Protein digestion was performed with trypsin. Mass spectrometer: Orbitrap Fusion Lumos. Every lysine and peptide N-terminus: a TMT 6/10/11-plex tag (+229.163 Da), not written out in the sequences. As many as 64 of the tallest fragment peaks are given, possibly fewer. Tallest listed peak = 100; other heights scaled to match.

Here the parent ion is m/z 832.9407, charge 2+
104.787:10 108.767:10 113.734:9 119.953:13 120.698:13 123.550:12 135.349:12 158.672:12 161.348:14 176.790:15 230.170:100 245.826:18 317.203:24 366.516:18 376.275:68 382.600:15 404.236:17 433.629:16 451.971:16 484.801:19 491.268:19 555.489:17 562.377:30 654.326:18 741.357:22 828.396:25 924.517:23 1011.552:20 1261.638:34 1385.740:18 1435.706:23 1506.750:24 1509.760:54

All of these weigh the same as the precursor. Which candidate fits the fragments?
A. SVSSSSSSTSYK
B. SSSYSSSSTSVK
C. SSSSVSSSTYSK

B.

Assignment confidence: 0.99
Peak annotations: 230.170 (intact tag), 376.275 (y1), 1261.638 (y10), 562.377 (y3), 828.396 (b6), 317.203 (b1), 924.517 (y7), 741.357 (b5), 1011.552 (y8), 491.268 (b3), 654.326 (b4), 404.236 (b2)